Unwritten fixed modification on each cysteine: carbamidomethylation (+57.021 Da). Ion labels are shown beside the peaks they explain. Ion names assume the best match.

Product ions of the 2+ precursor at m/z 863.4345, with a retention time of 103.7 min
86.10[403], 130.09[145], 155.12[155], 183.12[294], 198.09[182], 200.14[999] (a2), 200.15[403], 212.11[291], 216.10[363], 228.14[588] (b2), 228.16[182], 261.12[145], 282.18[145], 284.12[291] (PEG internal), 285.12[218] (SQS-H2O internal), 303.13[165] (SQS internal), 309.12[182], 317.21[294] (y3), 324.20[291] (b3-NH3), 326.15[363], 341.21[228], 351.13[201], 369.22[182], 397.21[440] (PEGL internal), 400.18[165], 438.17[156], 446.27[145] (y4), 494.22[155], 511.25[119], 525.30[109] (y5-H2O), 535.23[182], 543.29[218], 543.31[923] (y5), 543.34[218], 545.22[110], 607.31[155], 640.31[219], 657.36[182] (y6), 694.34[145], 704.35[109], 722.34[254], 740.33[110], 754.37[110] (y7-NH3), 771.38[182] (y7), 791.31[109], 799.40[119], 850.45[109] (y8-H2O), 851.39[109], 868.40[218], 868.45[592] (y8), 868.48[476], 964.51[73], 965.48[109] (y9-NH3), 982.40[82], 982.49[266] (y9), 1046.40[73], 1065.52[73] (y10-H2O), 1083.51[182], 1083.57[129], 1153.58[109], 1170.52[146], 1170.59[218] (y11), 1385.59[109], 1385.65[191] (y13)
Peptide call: NLISQSTNPNNPEGLK
Confidence: 99%
Molecular formula: C72H120N22O27
Calculated monoisotopic mass: 1724.8693 Da
Matched intensity: 44%
Precursor neutral mass: 1724.854 Da
Residues the ladder does not order: N1-L2, S4-Q5, S6-T7, G14-K16

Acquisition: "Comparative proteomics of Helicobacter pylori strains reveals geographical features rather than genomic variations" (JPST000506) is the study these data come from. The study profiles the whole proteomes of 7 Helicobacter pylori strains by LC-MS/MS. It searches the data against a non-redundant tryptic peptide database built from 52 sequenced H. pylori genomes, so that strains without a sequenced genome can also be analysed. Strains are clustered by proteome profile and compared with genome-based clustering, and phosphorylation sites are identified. Sample details: organism: Helicobacter pylori. Protein digestion was performed with trypsin.